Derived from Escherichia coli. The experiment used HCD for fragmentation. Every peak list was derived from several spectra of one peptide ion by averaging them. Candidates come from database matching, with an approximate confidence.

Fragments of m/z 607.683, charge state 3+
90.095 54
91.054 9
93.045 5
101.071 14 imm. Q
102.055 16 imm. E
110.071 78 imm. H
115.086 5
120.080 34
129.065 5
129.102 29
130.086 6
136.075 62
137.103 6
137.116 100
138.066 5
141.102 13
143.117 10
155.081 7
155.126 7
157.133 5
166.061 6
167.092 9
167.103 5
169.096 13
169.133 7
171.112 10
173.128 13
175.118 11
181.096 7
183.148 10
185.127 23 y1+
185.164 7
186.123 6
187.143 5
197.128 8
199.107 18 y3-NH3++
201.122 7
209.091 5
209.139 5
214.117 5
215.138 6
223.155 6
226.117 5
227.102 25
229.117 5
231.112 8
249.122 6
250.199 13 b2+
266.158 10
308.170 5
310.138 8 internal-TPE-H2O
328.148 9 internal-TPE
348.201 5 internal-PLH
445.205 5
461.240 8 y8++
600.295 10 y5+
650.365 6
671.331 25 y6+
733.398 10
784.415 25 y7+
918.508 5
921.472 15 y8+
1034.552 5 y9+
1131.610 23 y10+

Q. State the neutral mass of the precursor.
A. 1820.027 Da. Working: subtract the proton mass 1.00728 from the m/z, then multiply by 3.

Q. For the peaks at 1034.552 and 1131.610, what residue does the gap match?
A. The match is proline (P): gap 97.058, residue mass 97.053.

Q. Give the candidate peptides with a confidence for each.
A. IK[Label:13C(6)15N(2)]TPELPLHLAGETQR[Label:13C(6)15N(4)] (firm)

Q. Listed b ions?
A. b2.

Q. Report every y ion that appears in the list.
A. y1, y5, y6, y7, y8, y9 and y10.

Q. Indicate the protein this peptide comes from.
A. Nitric oxide reductase FlRd-NAD(+) reductase (norW, P37596), residues 315 to 330.

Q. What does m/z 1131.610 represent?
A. m/z 1131.610 is due to y10+, that is, the last 10 residues (PLHLAGETQR), charge 1+.